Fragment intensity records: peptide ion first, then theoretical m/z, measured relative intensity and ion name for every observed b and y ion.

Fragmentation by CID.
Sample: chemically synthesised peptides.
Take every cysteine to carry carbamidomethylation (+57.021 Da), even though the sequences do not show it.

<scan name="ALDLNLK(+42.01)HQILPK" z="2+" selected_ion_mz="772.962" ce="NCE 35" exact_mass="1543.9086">
<Mz>244.166 300.155 357.250 413.239 470.334 509.824 527.282 538.298 566.846 594.840 598.392 623.388 640.366 651.382 680.901 699.909 735.451 737.443 810.472 905.557 947.531 1018.641 1075.589 1132.684 1188.674 1245.768 1301.758 1360.795</Mz>
<rel>19.0 5.0 11.0 2.0 4.0 2.0 19.0 2.0 5.0 6.0 9.0 24.0 5.0 1.0 17.0 3.0 21.0 6.0 4.0 20.0 11.0 11.0 10.0 14.0 31.0 1.0 100.0 2.0</rel>
<annotation>"y(2)" "b(3)" "y(3)" "b(4)" "y(4)" "y(8)++" "b(5)" "b(9)++" "y(9)++" "b(10)++" "y(5)" "y(10)++" "b(6)" "b(11)++" "y(11)++" "b(12)++" "y(6)" "y(12)++" "b(7)" "y(7)" "b(8)" "y(8)" "b(9)" "y(9)" "b(10)" "y(10)" "b(11)" "y(11)"</annotation>
</scan>

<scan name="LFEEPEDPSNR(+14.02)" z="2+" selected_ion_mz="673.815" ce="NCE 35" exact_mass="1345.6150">
<Mz>261.160 390.202 414.696 479.217 487.262 519.245 543.739 602.289 616.298 617.273 731.332 745.340 828.385 860.367 957.427 1086.470</Mz>
<rel>11.0 9.0 14.0 2.0 32.0 33.0 7.0 8.0 1.0 4.0 3.0 3.0 100.0 14.0 17.0 13.0</rel>
<annotation>"b(2)" "b(3)" "y(7)++" "y(8)++" "y(4)" "b(4)" "y(9)++" "y(5)" "b(5)" "y(10)++" "y(6)" "b(6)" "y(7)" "b(7)" "y(8)" "y(9)"</annotation>
</scan>

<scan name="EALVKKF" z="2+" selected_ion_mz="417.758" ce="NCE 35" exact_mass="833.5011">
<Mz>166.086 201.087 261.176 271.171 294.181 314.171 317.718 335.218 353.237 422.276 521.345 541.334 634.429 669.429 705.466</Mz>
<rel>88.0 44.0 6.0 4.0 50.0 27.0 48.0 39.0 100.0 44.0 82.0 6.0 81.0 91.0 3.0</rel>
<annotation>"y(1)" "b(2)" "y(4)++" "b(5)++" "y(2)" "b(3)" "y(5)++" "b(6)++" "y(6)++" "y(3)" "y(4)" "b(5)" "y(5)" "b(6)" "y(6)"</annotation>
</scan>

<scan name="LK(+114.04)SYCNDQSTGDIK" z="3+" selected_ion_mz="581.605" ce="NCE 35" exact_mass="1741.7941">
<Mz>260.197 310.666 356.229 375.224 383.681 432.245 440.703 443.261 489.230 498.216 533.293 562.245 606.325 620.325 650.777 656.285 684.796 694.293 742.310 748.384 766.355 798.852 815.362 863.411 880.398 977.453 995.425 1123.484</Mz>
<rel>37.0 2.0 22.0 18.0 10.0 41.0 10.0 5.0 26.0 63.0 46.0 95.0 26.0 100.0 5.0 4.0 4.0 29.0 60.0 43.0 20.0 22.0 3.0 13.0 12.0 10.0 6.0 1.0</rel>
<annotation>"y(2)" "y(6)++" "b(2)" "y(3)" "b(5)++" "y(4)" "b(6)++" "b(3)" "y(9)++" "b(7)++" "y(5)" "b(8)++" "b(4)" "y(6)" "y(11)++" "b(10)++" "b(11)++" "y(12)++" "b(12)++" "y(7)" "b(5)" "b(13)++" "y(13)++" "y(8)" "b(6)" "y(9)" "b(7)" "b(8)"</annotation>
</scan>

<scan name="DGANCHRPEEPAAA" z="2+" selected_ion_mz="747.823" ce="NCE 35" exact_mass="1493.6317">
<Mz>329.182 358.136 458.225 518.166 519.215 569.259 583.736 626.280 632.262 655.225 661.799 667.781 684.320 690.310 703.299 811.326 840.421 977.480 1037.422 1137.511 1166.464</Mz>
<rel>15.0 1.0 2.0 2.0 3.0 4.0 19.0 7.0 14.0 11.0 5.0 40.0 19.0 100.0 89.0 30.0 17.0 12.0 10.0 4.0 29.0</rel>
<annotation>"y(4)" "b(4)" "y(5)" "b(5)" "b(9)++" "y(10)++" "b(10)++" "y(11)++" "b(11)++" "b(6)" "y(12)++" "b(12)++" "y(7)" "y(13)++" "b(13)++" "b(7)" "y(8)" "y(9)" "b(9)" "y(10)" "b(10)"</annotation>
</scan>

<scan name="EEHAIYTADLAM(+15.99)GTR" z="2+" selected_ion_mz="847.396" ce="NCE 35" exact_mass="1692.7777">
<Mz>333.188 396.151 458.214 467.188 480.223 551.261 580.273 607.788 614.306 664.345 709.816 718.354 743.336 779.372 782.875 915.421 951.456 1030.448 1114.520 1143.532 1214.569 1227.604 1298.641 1361.604 1519.673</Mz>
<rel>3.0 10.0 4.0 25.0 9.0 10.0 36.0 2.0 1.0 21.0 5.0 50.0 20.0 21.0 10.0 8.0 45.0 12.0 100.0 6.0 8.0 43.0 20.0 6.0 3.0</rel>
<annotation>"y(3)" "b(3)" "b(8)++" "b(4)" "y(4)" "y(5)" "b(5)" "b(11)++" "y(11)++" "y(6)" "b(13)++" "y(13)++" "b(6)" "y(7)" "y(14)++" "b(8)" "y(9)" "b(9)" "y(10)" "b(10)" "b(11)" "y(11)" "y(12)" "b(12)" "b(14)"</annotation>
</scan>

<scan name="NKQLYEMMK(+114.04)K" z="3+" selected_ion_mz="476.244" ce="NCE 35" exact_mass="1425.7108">
<Mz>147.113 242.648 243.145 260.649 324.179 326.169 371.204 389.251 390.691 454.221 484.288 520.291 528.764 592.794 640.810 647.351 651.332 656.841 776.394 780.374 907.434 943.438</Mz>
<rel>3.0 2.0 7.0 9.0 26.0 40.0 13.0 95.0 14.0 30.0 45.0 99.0 5.0 9.0 26.0 35.0 100.0 61.0 41.0 47.0 8.0 1.0</rel>
<annotation>"y(1)" "b(4)++" "b(2)" "y(3)++" "b(5)++" "y(4)++" "b(3)" "y(2)" "y(5)++" "b(7)++" "b(4)" "y(3)" "y(7)++" "y(8)++" "b(9)++" "b(5)" "y(4)" "y(9)++" "b(6)" "y(5)" "b(7)" "y(6)"</annotation>
</scan>